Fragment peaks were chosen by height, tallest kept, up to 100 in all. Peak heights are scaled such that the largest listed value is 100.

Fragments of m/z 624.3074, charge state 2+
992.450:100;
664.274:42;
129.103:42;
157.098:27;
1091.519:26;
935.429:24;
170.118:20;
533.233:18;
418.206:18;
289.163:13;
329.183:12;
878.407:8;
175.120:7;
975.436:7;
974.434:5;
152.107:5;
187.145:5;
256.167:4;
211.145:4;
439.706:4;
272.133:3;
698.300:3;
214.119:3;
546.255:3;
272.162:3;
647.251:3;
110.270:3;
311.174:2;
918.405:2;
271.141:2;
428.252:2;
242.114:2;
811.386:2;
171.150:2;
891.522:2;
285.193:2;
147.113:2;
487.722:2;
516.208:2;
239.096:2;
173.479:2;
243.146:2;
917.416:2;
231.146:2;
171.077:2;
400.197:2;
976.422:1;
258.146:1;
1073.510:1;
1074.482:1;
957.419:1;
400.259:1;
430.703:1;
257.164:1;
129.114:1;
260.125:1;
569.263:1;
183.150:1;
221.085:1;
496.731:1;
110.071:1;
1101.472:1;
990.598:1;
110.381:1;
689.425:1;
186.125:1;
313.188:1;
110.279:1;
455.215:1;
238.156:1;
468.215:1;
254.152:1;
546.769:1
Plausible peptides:
* GVVGGK[hydroxyisobutyryl]MDENR, 0.90
Modifications: hydroxyisobutyrylation on K6
Calculated mass: 1246.5976 Da
Precursor error: +2.1 ppm
Share of listed intensity explained: 79%
Bonds covered: 9 of 10
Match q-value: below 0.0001
Protein match: Dihydropyrimidinase-related protein 5 (Dpysl5, Q9EQF6)
Location: 362-372
Organism: Mus musculus
Neutral mass: 1246.600 Da
Order taken from the database: G1-V2
Explained peaks:
* 129.103 = a2
* 129.114 = imm(R)
* 157.098 = b2
* 175.120 = y1
* 214.119 = int VGG
* 238.156 = b3-H2O
* 256.167 = b3
* 272.133 = y2-NH3
* 272.162 = int GK[hydroxyisobutyryl]
* 285.193 = a4
* 289.163 = y2
* 313.188 = b4
* 329.183 = int GGK[hydroxyisobutyryl]
* 400.197 = y3-H2O
* 418.206 = y3
* 428.252 = int VGGK[hydroxyisobutyryl]
* 430.703 = y6-H2O²⁺
* 439.706 = y6²⁺
* 468.215 = y7²⁺
* 487.722 = y8-H2O²⁺
* 496.731 = y8²⁺
* 516.208 = y4-NH3
* 533.233 = y4
* 647.251 = y5-NH3
* 664.274 = y5
* 878.407 = y6
* 917.416 = y7-H2O
* 918.405 = y7-NH3
* 935.429 = y7
* 974.434 = y8-H2O
* 992.450 = y8
* 1091.519 = y9

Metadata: The sample was obtained from Mus musculus. Brain tissue lysed in 8 M urea, reduced, alkylated, trypsin digested; lactylpeptides enriched with pan anti-lactyllysine antibody beads; nanoLC (EASY-nLC 1000, 15 cm C18) on Q Exactive Plus, DDA top 12. The proteins were cleaved with trypsin. Instrument and fragmentation method: Q Exactive Plus, HCD.